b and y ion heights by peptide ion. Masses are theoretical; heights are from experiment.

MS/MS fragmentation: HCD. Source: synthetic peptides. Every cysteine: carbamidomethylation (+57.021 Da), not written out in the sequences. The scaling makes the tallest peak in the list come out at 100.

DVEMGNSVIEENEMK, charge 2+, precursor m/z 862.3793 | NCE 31
147.11 13 y1+
215.10 100 b2+
278.15 17 y2+
344.15 78 b3+
407.20 9 y3+
475.19 9 b4+
521.24 38 y4+
532.21 6 b5+
650.28 36 y5+
779.32 75 y6+
892.41 99 y7+
991.48 30 y8+
1078.51 49 y9+
1192.55 24 y10+
1249.57 82 y11+
1380.61 35 y12+
1509.66 11 y13+

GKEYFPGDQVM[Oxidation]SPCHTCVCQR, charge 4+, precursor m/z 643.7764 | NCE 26
175.12 5 y1+
186.12 6 b2+
315.17 3 b3+
361.68 3 b6++
406.50 2 y9+++
412.18 1 y6++
447.70 2 b8++
463.21 4 y3+
478.23 7 b4+
480.71 3 y7++
484.53 4 y11+++
511.73 6 b9++
517.55 6 y12+++
560.73 4 y8++
561.27 7 b10++
562.28 3 y4+
609.25 34 y9++
625.30 40 b5+
634.78 6 b11++
649.94 62 y16+++
652.77 44 y10++
698.96 7 y17+++
722.31 4 y5+
726.29 100 y11++
775.82 32 y12++
779.37 4 b7+
823.35 7 y6+
839.85 6 y13++
894.40 10 b8+
897.36 6 y14++
925.87 9 y15++
960.41 4 y7+
974.40 4 y16++
1022.46 17 b9+
1121.53 3 b10+
1217.50 3 y9+

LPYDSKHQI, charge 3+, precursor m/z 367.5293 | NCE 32
132.10 25 y1+
211.14 14 b2+
260.16 18 y2+
306.68 20 y5++
397.22 100 y3+
445.72 16 y7++
485.24 10 b8++
489.23 8 b4+
494.25 25 y8++
525.31 14 y4+
612.35 37 y5+
727.37 82 y6+
890.44 61 y7+

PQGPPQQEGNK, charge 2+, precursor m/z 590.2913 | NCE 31
226.12 52 b2+
283.14 19 b3+
318.18 5 y3+
447.22 8 y4+
449.22 12 y8++
477.74 10 y9++
541.76 4 y10++
575.28 4 y5+
733.36 3 b7+
800.39 19 y7+
862.41 3 b8+
897.44 30 y8+
954.46 100 y9+

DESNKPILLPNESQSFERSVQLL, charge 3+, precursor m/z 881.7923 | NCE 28
132.10 30 y1+
245.08 21 b2+
245.19 78 y2+
332.11 6 b3+
373.24 19 y3+
446.15 6 b4+
449.24 6 b8++
505.78 10 b9++
574.25 13 b5+
715.45 11 y6+
784.38 23 b7+
817.41 39 y14++
844.49 12 y7+
873.95 11 y15++
897.47 51 b8+
991.56 16 y8+
1010.55 100 b9+
1043.02 8 b18++
1078.59 35 y9+
1086.53 7 b19++
1136.07 20 b20++
1200.15 27 y21++
1293.68 7 y11+

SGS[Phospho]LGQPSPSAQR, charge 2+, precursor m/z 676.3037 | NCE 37
175.12 7 y1+
303.18 2 y2+
312.06 15 b3+
371.70 1 y7++
374.21 2 y3+
482.16 1 b5+
558.30 13 y5+
645.33 6 y6+
742.38 100 y7+
870.44 7 y8+
927.46 32 y9+
1040.55 7 y10+

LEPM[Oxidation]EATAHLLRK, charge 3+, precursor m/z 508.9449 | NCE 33
147.11 9 y1+
243.13 42 b2+
303.21 4 y2+
333.72 13 y5++
369.24 1 y6++
416.30 18 y3+
419.77 6 y7++
455.29 6 y8++
519.81 18 y9++
529.38 27 y4+
593.32 28 y10++
641.85 100 y11++
666.44 16 y5+
706.37 4 y12++
737.48 7 y6+
838.53 15 y7+
909.56 13 y8+
1038.61 21 y9+

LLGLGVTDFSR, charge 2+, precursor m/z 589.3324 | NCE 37
175.12 13 y1+
227.18 37 b2+
262.15 4 y2+
284.20 45 b3+
409.22 47 y3+
524.25 9 y4+
625.29 39 y5+
724.36 14 y6+
781.38 87 y7+
894.47 13 y8+
951.49 100 y9+
1064.57 10 y10+

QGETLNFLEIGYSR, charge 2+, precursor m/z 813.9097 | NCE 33
175.12 18 y1+
186.09 22 b2+
262.15 20 y2+
315.13 36 b3+
416.18 10 b4+
425.21 13 y3+
482.24 88 y4+
529.26 4 b5+
595.32 69 y5+
643.30 3 b6+
724.36 74 y6+
837.45 76 y7+
903.46 1 b8+
984.51 63 y8+
1098.56 100 y9+
1211.64 33 y10+
1312.69 34 y11+
1441.73 10 y12+
1498.75 8 y13+

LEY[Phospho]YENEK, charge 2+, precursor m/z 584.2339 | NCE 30
147.11 11 y1+
243.13 40 b2+
276.16 7 y2+
390.20 23 y3+
486.16 22 b3+
519.24 14 y4+
527.69 7 y7++
649.23 4 b4+
682.30 32 y5+
778.27 3 b5+
892.31 1 b6+
925.33 100 y6+
1021.36 2 b7+
1054.38 51 y7+

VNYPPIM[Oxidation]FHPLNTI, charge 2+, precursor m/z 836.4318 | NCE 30
214.12 100 b2+
233.15 4 y2+
347.19 4 y3+
377.18 17 b3+
557.33 23 y5+
599.82 4 y10++
648.34 98 y11++
694.39 5 y6+
729.88 14 y12++
841.46 6 y7+
988.49 9 y8+
1198.63 37 y10+
1295.68 51 y11+

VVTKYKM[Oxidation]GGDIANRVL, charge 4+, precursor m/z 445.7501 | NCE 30
132.10 6 y1+
199.14 19 b2+
231.17 1 y2+
286.68 3 y5++
300.19 2 b3+
365.85 2 b10+++
387.27 9 y3+
451.57 2 y12+++
501.31 100 y4+
517.28 7 b14+++
527.95 3 y14+++
548.28 39 b10++
550.30 1 b15+++
572.35 43 y5+
604.82 5 b11++
676.85 5 y12++
685.44 1 y6+
1095.55 2 b10+

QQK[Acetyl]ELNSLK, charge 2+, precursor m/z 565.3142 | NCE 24
147.11 33 y1+
257.12 30 b2+
260.20 15 y2+
347.23 38 y3+
427.23 7 b3+
435.72 2 b7++
437.26 61 y7++
461.27 67 y4+
501.28 12 y8++
574.36 84 y5+
669.36 3 b5+
703.40 100 y6+
783.40 1 b6+
870.43 3 b7+
873.50 70 y7+
983.52 3 b8+
1001.56 4 y8+